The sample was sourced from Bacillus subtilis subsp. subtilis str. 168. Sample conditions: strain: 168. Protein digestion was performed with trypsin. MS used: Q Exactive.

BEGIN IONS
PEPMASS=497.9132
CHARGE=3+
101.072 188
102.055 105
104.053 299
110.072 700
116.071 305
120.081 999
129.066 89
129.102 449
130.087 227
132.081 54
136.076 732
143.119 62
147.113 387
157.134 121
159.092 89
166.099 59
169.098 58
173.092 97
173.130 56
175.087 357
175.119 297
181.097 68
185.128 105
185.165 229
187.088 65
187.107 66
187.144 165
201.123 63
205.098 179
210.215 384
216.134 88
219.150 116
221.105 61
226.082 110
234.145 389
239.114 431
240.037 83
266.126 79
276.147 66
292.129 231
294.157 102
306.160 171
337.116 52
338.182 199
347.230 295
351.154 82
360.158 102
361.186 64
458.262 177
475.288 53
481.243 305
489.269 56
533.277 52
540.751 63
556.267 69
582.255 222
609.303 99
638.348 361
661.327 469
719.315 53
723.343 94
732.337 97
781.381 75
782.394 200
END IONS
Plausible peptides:
1. HTVE[+14.0157]QNMYQLSK, fairly confident, 90%
Mods: methylation on E4 | Monoisotopic mass: 1490.7188 Da | Precursor error: -0.7 ppm | Explained intensity: 48% | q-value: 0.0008 | Taxon: Bacillus subtilis | Measured neutral mass: 1490.718 Da | Order taken from the database: H1-T2
Matched peaks: 136.076: Y immonium; 110.072: H immonium; 129.102: y1-H2O; 239.114: b2; 234.145: y2; 147.113: y1; 638.348: y5; 481.243: b4; 104.053: M immonium; 347.230: y3; 292.129: int YQ; 130.087: y1-NH3; 338.182: b3; 101.072: Q immonium; 458.262: y4-NH3; 609.303: b5; 723.343: b6; 216.134: y2-H2O; 201.123: int TV; 221.105: b2-H2O; 173.130: int TV-CO; 475.288: y4